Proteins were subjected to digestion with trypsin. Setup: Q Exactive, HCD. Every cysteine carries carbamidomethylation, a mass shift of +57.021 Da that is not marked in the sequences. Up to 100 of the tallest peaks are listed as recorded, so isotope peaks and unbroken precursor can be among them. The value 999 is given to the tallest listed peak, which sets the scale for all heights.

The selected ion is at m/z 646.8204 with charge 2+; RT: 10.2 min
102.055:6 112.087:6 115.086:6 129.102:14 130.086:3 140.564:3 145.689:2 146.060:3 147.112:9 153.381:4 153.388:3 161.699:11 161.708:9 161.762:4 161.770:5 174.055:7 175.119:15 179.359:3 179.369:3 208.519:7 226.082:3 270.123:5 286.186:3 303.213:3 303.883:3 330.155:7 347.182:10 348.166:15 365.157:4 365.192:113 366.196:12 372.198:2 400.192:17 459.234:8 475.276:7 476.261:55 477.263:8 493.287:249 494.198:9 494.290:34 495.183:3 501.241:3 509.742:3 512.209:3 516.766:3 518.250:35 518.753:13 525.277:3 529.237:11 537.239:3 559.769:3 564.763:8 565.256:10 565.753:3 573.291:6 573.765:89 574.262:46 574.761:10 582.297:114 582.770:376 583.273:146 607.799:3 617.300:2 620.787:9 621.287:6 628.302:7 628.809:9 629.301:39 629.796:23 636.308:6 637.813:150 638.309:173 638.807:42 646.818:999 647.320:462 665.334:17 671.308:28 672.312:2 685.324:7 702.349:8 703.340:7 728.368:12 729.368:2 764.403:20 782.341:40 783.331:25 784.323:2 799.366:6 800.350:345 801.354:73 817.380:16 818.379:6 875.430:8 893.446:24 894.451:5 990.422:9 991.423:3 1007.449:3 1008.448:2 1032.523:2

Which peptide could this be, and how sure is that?
ENREVGDW[+3.9949]RK (probable, 90%)

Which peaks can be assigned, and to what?
102.06 a1
112.09 Imm-R-NH3
129.10 y1-H2O
130.09 y1-NH3
147.11 y1
226.08 b2-H2O
286.19 y2-NH3
303.21 y2
347.18 int(W[+3.9949]R)
372.20 a3
400.19 b3
475.28 y3-H2O
476.26 y3-NH3
477.26 y3-NH3 iso1
493.29 y3
494.29 y3 iso1
501.24 a4
512.21 b4-NH3
516.77 y8-NH3 2+
525.28 y8 2+
529.24 b4
564.76 b9-H2O 2+
565.26 b9-NH3 2+
565.75 b9-NH3 2+ iso1
573.29 y9-H2O 2+
573.77 b9 2+
574.26 b9 2+ iso1
574.76 b9 2+ iso2
582.30 y9 2+
628.30 b5
637.81 precursor-H2O 2+
638.31 precursor-NH3 2+
638.81 precursor-NH3 2+ iso1
646.82 precursor 2+
647.32 precursor 2+ iso1
665.33 y5
685.32 b6
764.40 y6
782.34 b7-H2O
783.33 b7-NH3
800.35 b7
801.35 b7 iso1
875.43 y7-H2O
893.45 y7
894.45 y7 iso1
990.42 b8
991.42 b8 iso1
1032.52 y8-NH3

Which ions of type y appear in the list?
y1, y2, y3, y5, y6, y7, y8 and y9.